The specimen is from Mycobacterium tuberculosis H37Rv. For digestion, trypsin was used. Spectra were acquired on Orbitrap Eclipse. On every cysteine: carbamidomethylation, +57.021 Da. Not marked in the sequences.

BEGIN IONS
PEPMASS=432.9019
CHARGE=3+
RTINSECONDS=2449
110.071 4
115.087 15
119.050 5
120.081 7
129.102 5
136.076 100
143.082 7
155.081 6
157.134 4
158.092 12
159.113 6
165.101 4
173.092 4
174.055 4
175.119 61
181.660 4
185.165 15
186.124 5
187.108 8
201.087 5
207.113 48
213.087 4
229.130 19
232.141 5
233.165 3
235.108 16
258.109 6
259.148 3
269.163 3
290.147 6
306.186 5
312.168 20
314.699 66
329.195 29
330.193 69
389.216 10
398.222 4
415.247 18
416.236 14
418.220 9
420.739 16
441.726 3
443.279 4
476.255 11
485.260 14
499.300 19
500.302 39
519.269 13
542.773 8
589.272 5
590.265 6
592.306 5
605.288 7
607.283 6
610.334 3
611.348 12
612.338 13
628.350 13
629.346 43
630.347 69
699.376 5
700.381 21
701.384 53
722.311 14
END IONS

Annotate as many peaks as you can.
158.092	y1-NH3
175.119	y1
185.165	a2
306.186	y5-NH3 2+
314.699	y5 2+
420.739	y7 2+
476.255	y8-H2O 2+
485.260	y8 2+
542.773	y9 2+
592.306	y10 2+

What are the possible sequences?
{"IVDEPDPVTRR": 0.99}

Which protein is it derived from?
Probable short-chain type dehydrogenase (Rv1865c, P95150), residues 106 to 116.

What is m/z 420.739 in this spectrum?
It is y7 2+ at m/z 420.739: the last 7 residues (PDPVTRR), charge 2+.

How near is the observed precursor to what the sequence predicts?
m/z (calc) = 432.9017; error = +0.4 ppm.